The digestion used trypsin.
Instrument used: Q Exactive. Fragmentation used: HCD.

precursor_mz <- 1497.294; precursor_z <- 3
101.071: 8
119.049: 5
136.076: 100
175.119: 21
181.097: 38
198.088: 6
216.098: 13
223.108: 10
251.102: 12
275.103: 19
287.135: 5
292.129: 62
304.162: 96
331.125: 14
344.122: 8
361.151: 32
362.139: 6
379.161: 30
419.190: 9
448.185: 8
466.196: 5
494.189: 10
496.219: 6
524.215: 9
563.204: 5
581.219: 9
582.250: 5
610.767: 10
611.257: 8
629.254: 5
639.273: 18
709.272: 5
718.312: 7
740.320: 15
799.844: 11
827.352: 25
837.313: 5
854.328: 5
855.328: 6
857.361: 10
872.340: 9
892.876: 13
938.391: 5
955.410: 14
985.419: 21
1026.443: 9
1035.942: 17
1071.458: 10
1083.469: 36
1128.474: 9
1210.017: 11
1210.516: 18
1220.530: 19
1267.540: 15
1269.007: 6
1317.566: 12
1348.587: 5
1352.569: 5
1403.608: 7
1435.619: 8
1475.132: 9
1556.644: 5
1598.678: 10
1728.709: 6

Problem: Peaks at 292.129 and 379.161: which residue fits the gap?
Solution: A difference of 87.032 is observed; it matches serine (S), residue mass 87.032.

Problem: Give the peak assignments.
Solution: {"175.12": "y1 +R", "304.16": "y2 +E", "419.19": "y3 +D", "582.25": "y4 +Y", "639.27": "y5 +G", "740.32": "y6 +T", "827.35": "y7 +S", "955.41": "y8 +Q", "1026.44": "y9 +A", "1083.47": "y10 +G", "1220.53": "y11 +H", "610.77": "y11^2", "1348.59": "y12 +Q", "1435.62": "y13 +S", "718.31": "y13^2", "1598.68": "y14 +Y", "799.84": "y14^2", "857.36": "y15^2 +D", "892.88": "y16^2 +A", "985.42": "y18^2 +GQ", "1035.94": "y19^2 +T", "1071.46": "y20^2 +A", "1128.47": "y21^2 +N", "1210.02": "y22^2 +Y", "1352.57": "y25^2 +AVD", "1475.13": "y28^2 +GST", "292.13": "b2 +YQ", "379.16": "b3 +S", "629.25": "b5 +YS", "872.34": "b7 +QD", "287.14": "y2-NH3", "938.39": "y8-NH3", "275.10": "b2-NH3", "361.15": "b3-H2O", "524.22": "b4-H2O", "854.33": "b7-H2O", "198.09": "int(QS-H2O)", "216.10": "int(QS)", "223.11": "int(SY-CO)", "251.10": "int(SY)", "331.13": "int(SQD)", "466.20": "int(QSYS)", "494.19": "int(YSQD)", "101.07": "immonium Q", "136.08": "immonium Y", "1210.52": "y22^2+i"}

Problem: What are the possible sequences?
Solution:
1) YQSYSQDYSQQYGSTAVDYNATGQADYSQHGAQSTGYDER (99%)

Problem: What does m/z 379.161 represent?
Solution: Identity of m/z 379.161: b3 - the first 3 residues (YQS), charge 1+.

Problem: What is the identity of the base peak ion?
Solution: m/z: 136.076 | Ion: immonium Y | Description: the immonium ion of tyrosine

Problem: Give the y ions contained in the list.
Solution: y1, y2, y3, y4, y5, y6, y7, y8, y9, y10, y11, y12, y13, y14, y15, y16, y18, y19, y20, y21, y22, y25 and y28.

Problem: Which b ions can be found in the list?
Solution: b2, b3, b5 and b7.